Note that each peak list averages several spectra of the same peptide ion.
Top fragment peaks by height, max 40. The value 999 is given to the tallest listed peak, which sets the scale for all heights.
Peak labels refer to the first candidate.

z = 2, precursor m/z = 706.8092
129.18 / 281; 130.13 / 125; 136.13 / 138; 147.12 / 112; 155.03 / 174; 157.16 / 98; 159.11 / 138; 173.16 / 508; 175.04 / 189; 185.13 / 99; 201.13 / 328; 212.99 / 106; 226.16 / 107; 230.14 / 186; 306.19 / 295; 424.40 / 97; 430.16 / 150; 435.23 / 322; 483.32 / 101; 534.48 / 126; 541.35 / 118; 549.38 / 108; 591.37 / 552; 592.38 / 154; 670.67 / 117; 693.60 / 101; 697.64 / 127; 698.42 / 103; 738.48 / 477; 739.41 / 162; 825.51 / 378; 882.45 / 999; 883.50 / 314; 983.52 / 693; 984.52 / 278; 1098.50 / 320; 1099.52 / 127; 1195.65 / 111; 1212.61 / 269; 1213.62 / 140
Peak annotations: y8 at 882.45 | y9 at 983.52 | y5 at 591.37 | a2 at 173.16 | y6 at 738.48 | y7 at 825.51 | b2 at 201.13 | y3 at 435.23 | y10 at 1098.50 | y8 iso1 at 883.50 | y2 at 306.19 | y9 iso1 at 984.52 | y11 at 1212.61 | y1 at 175.04 | y6 iso1 at 739.41 | y5 iso1 at 592.38 | b4 at 430.16 | y11 iso1 at 1213.62 | y10 iso1 at 1099.52 | y4 at 534.48 | y9-H2O++ at 483.32 | y1-H2O at 157.16
Interpretation: AENDTGSFGVEMR
Posterior probability: 99%
Modified residues: none
Elemental formula: C57H89N17O23S
Calculated mass: 1411.6038 Da
Intensity explained: 75%
Cleavages seen: 11 of 12
Order not fixed by the main ion series: A1-E2

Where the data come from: organism=Zea mays. Dissociation method: HCD. Low-resolution MS/MS; allow 0.5 m/z on fragment masses.